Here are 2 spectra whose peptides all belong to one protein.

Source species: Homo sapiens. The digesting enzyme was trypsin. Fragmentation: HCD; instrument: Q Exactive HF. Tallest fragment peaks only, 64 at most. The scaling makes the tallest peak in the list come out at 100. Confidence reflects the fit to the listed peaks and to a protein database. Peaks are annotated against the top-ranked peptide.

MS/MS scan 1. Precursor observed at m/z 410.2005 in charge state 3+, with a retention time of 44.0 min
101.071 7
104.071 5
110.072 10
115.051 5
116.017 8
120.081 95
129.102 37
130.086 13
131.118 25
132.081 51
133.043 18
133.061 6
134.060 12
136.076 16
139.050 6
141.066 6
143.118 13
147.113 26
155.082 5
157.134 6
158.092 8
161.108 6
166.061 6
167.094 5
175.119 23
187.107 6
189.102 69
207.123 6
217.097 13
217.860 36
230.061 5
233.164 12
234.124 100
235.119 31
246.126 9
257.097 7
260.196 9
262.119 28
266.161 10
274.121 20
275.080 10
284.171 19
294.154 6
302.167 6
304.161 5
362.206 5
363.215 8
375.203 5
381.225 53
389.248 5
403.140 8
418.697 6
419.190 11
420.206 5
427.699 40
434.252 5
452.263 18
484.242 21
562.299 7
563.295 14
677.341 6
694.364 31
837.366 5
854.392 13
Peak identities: y1 +K at 147.113, y2 +H at 284.171, y3 +P at 381.225, y4 +A at 452.263, y6 +NQ at 694.364, y7 +C[+57.0215] at 854.392, y7++ at 427.699, y8++ +L at 484.242, b1 +[+57.0215]-G at 115.051, b2 +F at 262.119, b3 +L at 375.203, y1-H2O at 129.102, y1-NH3 at 130.086, y2-H2O at 266.161, y3-H2O at 363.215, y4-H2O at 434.252, y5-NH3 at 563.295, y6-NH3 at 677.341, y7-NH3 at 837.366, y7-NH3++ at 419.190, a2 at 234.124, internal PH-CO at 207.123, internal PH at 235.119, internal LC[+57.0215]-CO at 246.126, internal LC[+57.0215] at 274.121, internal C[+57.0215]N at 275.080, internal C[+57.0215]NQ at 403.140, imm. Q at 101.071, imm. H at 110.072, imm. F at 120.081, imm. C(cam) at 133.043
ID: [+57.0215]-GFLC[+57.0215]NQAPHK [good]

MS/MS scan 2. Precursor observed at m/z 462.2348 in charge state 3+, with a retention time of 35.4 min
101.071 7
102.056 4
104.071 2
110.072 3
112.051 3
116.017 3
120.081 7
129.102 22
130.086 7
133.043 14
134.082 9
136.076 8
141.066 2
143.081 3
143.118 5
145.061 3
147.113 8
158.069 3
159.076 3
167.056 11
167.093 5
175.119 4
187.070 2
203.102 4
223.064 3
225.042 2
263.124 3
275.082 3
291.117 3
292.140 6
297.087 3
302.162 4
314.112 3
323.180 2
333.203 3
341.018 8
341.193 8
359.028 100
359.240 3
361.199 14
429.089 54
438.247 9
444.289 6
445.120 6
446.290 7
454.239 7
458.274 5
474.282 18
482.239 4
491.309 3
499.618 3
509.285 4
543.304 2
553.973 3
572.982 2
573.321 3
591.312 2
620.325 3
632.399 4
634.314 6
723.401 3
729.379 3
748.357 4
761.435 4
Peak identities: y1 +K at 147.113, y2 +H[+57.0215] at 341.193, y3 +P at 438.247, y4 +A at 509.285, b3 +RGF at 361.199, b4 +L at 474.282, b5 +C[+57.0215] at 634.314, b6 +N at 748.357, y1-H2O at 129.102, y1-NH3 at 130.086, y2-H2O at 323.180, a3 at 333.203, a4 at 446.290, imm. Q at 101.071, imm. H at 110.072, imm. F at 120.081, imm. C(cam) at 133.043
ID: RGFLC[+57.0215]NQAPH[+57.0215]K [good]

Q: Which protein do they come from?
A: DNA dC->dU-editing enzyme APOBEC-3G (APOBEC3G, Q9HC16).

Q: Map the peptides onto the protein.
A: RGFLCNQAPHK (239-249), GFLCNQAPHK (240-249).

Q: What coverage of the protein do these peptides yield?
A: 11 of 384 residues; coverage 3%.